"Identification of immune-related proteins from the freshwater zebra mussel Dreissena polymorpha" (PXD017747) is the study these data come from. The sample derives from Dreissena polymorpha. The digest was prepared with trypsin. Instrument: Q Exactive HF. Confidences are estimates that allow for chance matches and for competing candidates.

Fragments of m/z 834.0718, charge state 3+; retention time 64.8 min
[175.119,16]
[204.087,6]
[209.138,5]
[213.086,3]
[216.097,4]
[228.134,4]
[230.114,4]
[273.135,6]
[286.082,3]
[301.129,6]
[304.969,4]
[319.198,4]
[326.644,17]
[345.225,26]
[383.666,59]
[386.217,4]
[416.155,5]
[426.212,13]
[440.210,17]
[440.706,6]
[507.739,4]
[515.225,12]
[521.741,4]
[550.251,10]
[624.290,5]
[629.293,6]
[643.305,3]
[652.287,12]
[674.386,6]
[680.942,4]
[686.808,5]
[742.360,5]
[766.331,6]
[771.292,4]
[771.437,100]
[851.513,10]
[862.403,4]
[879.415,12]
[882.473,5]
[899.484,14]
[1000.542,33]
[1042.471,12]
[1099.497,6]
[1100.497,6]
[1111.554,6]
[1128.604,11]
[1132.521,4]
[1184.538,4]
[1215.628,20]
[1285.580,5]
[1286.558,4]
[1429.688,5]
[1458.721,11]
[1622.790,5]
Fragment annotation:
771.437 y7+
383.666 b6++
1000.542 y9+
345.225 y3+
1215.628 y11+
326.644 b5++
440.210 b7++
175.119 y1+
899.484 y8+
879.415 b7+
515.225 b4+
652.287 b5+
1042.471 b8+
1128.604 y10+
1458.721 y13+
550.251 b9++
1100.497 b9+ isotope
1099.497 b9+
766.331 b6+
674.386 y6+
1111.554 y10-NH3+
273.135 a2+
301.129 b2+
686.808 b11++
882.473 y8-NH3+
416.155 b3+
1285.580 b10+
624.290 a5+
216.097 SQ internal
386.217 y7++
228.134 NL internal
521.741 b8++
230.114 QT internal
Sequences that fit:
* HYDVHNLYGWSQTQPTLDAVR 99%
Modifications: none
Molecular formula: C112H162N32O34
Calculated mass: 2499.1931 Da
Share of listed intensity explained: 81%
Bonds covered: 16 of 20
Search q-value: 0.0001
From protein: Maltase (DPMN_083432, A0A9D3Y8W0)
Protein positions: 1546-1566
Protein's organism: Dreissena polymorpha
Measured neutral mass: 2499.194 Da
Residues whose order the peaks leave open: H1-Y2, T16-D18, A19-V20